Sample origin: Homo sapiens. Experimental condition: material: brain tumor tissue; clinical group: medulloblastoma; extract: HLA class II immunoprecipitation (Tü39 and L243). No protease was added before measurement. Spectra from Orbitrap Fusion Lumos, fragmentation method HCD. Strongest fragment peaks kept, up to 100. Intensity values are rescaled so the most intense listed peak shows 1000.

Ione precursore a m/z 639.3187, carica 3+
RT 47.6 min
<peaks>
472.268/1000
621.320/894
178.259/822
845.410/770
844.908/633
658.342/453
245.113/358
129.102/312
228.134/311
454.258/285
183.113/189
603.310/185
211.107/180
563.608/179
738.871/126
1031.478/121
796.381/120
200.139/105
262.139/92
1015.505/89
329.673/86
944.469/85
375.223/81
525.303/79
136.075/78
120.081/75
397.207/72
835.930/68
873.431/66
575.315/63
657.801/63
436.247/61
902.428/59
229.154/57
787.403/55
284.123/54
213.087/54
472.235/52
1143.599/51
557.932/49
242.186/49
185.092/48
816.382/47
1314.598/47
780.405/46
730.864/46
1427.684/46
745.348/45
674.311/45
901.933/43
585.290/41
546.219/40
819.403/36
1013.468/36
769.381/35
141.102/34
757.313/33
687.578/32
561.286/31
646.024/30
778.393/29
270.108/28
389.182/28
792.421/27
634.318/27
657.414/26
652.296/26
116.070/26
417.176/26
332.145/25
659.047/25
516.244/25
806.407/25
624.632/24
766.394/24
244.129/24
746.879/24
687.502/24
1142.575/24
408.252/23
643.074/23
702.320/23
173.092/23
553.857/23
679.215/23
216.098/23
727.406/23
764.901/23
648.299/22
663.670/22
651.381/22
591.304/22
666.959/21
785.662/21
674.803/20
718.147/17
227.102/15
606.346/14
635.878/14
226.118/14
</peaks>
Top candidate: LNPDGFEKAASQPGELKD (99%)
PTMs: none
Elemental formula: C83H130N22O30
Calculated monoisotopic mass: 1914.9323 Da
Precursor mass error: +1.0 ppm
Explained intensity: 42%
Source protein: Carboxypeptidase E (CPE, P16870)
Location: 157-174
Species: Homo sapiens
Residues whose order the peaks leave open: G5-E7, S11-Q12, G14-E15, K17-D18
Fragment annotation:
262.14	y2+
375.22	y3+
561.29	y5+
658.34	y6+
329.67	y6++
873.43	y8+
944.47	y9+
1015.51	y10+
1143.60	y11+
738.87	y14++
796.38	y15++
844.91	y16++
563.61	y16+++
901.93	y17++
228.13	b2+
244.13	y2-H2O+
245.11	y2-NH3+
211.11	b2-NH3+
200.14	a2+
270.11	internal-PDG
284.12	internal-PGE
397.21	internal-PGEL
417.18	internal-PDGF
525.30	internal-PGELK
546.22	internal-PDGFE
674.31	internal-PDGFEK
120.08	F immonium
845.41	y16++ M+1
902.43	y17++ M+1